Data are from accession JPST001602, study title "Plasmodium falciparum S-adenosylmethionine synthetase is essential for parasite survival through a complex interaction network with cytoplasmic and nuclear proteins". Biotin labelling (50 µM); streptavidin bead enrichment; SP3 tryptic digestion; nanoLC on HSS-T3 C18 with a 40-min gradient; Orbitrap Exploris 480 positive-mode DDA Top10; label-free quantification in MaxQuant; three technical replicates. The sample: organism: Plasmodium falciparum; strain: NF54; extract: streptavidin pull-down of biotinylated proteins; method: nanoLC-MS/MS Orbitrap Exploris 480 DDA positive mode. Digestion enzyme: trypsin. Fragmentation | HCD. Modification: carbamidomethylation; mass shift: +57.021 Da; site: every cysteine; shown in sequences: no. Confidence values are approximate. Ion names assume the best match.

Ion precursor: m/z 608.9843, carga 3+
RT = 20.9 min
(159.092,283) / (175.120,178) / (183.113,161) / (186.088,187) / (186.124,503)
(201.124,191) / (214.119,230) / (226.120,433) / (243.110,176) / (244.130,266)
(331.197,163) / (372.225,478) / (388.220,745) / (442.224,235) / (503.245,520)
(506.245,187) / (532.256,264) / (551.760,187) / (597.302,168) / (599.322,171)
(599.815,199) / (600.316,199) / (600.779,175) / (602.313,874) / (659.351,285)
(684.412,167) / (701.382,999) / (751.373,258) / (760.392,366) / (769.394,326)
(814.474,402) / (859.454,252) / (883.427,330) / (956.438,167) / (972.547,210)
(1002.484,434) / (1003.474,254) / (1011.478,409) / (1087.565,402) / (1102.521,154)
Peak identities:
331.197 y3
388.220 y4
503.245 y5
602.313 y6
701.382 y7
814.474 y8
597.302 b6
769.394 b8
883.427 b9
442.224 b9 2+
1011.478 b10
506.245 b10 2+
751.373 b8-H2O
183.113 int TV-H2O
186.088 int AN
201.124 int TV
243.110 int NQ
Suggested sequence: TTVHASTANQLVVDGPSK
Certainty: 0.90
Mods: none
Molecular formula: C77H129N23O28
Monoisotopic mass: 1823.9377 Da
Explained intensity: 50%
Backbone bonds with an ion: 9 of 17